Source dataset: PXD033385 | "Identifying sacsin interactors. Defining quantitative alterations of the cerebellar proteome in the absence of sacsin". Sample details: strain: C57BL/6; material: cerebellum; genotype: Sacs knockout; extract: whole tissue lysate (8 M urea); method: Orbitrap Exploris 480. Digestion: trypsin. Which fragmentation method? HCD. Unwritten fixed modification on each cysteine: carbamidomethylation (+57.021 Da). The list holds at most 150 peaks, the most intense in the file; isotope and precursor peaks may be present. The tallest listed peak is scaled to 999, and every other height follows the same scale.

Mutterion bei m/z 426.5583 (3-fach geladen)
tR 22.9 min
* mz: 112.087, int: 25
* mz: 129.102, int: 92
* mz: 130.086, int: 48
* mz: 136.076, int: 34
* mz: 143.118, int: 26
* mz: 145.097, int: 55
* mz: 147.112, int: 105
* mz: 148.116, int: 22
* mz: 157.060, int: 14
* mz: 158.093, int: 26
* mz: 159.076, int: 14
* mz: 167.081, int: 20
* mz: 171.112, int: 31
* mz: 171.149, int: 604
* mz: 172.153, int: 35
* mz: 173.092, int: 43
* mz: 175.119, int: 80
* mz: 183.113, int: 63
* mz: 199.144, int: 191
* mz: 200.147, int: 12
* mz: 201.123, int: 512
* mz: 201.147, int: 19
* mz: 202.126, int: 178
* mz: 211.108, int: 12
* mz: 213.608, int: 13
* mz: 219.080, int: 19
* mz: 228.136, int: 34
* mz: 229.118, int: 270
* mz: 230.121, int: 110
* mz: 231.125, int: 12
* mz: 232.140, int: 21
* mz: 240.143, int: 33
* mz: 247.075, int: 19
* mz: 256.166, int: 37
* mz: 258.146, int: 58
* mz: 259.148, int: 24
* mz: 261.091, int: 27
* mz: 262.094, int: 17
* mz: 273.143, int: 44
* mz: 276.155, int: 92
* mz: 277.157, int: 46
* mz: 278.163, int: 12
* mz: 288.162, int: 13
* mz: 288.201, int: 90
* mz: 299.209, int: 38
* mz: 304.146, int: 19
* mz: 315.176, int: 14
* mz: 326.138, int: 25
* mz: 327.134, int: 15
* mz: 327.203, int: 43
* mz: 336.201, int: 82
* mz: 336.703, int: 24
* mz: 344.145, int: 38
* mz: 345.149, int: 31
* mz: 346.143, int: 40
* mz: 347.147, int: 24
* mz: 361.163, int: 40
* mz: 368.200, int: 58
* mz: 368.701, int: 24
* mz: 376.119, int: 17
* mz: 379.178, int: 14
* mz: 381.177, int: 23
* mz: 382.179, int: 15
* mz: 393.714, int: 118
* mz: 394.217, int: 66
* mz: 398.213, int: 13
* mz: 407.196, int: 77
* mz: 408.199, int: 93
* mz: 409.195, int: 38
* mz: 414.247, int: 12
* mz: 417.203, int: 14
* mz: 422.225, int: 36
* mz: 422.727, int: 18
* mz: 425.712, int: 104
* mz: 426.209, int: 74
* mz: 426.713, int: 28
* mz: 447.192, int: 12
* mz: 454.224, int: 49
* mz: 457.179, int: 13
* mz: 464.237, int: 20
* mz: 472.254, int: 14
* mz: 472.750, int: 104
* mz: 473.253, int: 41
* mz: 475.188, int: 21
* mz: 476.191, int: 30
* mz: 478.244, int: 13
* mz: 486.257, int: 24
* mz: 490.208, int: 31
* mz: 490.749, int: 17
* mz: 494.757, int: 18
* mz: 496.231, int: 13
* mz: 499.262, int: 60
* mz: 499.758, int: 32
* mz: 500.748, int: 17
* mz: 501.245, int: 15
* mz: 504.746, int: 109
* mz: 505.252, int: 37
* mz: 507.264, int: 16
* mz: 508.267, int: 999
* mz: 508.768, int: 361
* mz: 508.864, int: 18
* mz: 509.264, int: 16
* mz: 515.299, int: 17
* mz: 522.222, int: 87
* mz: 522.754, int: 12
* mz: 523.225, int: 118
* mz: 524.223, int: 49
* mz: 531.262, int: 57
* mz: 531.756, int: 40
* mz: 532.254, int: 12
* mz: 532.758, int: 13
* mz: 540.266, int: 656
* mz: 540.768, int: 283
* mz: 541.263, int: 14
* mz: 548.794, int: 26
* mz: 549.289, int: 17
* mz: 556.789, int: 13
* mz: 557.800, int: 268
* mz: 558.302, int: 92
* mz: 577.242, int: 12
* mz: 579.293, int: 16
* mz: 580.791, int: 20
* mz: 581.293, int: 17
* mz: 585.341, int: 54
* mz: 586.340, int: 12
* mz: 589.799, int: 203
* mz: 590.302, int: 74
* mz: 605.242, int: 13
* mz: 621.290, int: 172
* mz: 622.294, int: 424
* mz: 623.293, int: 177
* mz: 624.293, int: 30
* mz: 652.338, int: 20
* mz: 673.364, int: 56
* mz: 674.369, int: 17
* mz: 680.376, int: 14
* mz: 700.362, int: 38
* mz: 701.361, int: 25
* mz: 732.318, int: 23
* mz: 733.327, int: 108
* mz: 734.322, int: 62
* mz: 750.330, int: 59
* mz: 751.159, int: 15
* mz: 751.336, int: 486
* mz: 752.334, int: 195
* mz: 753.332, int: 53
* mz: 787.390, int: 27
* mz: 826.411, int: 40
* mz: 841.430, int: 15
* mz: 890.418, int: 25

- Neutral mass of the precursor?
  Taking the proton mass 1.00728 off the m/z and then multiplying by 3 gives 1276.653 Da.

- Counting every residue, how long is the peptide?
  It contains 12 residues.

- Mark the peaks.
  112.087 = imm(R-17), 158.093 = y1-17, 171.149 = a2, 172.153 = a2 iso1, 175.119 = y1, 199.144 = b2, 200.147 = b2 iso1, 232.140 = y2, 315.176 = y3-64, 336.201 = y6-64^2, 336.703 = y6-64^2 iso1, 361.163 = y3-18, 368.200 = y6^2, 368.701 = y6^2 iso1, 379.178 = y3, 414.247 = y4-64, 417.203 = y7-17^2, 422.225 = y8-64^2, 422.727 = y8-64^2 iso1, 454.224 = y8^2, 472.254 = int DRTV, 472.750 = y9-64^2, 473.253 = y9-64^2 iso1, 478.244 = y4, 496.231 = y9-17^2, 504.746 = y9^2, 505.252 = y9^2 iso1, 508.267 = y10-64^2, 508.768 = y10-64^2 iso1, 531.262 = y10-18^2, 531.756 = y10-17^2, 532.254 = y10-17^2 iso1, 532.758 = y10-17^2 iso2, 540.266 = y10^2, 540.768 = y10^2 iso1, 557.800 = y11-64^2, 558.302 = y11-64^2 iso1, 579.293 = y5, 580.791 = y11-18^2, 581.293 = y11-18^2 iso1, 589.799 = y11^2, 590.302 = y11^2 iso1, 890.418 = y8-17

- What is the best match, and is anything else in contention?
  VVATGDRTVM[Oxidation]GR
Conf.: high

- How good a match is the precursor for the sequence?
  Theoretical m/z = 426.5592, thus error = -2.1 ppm.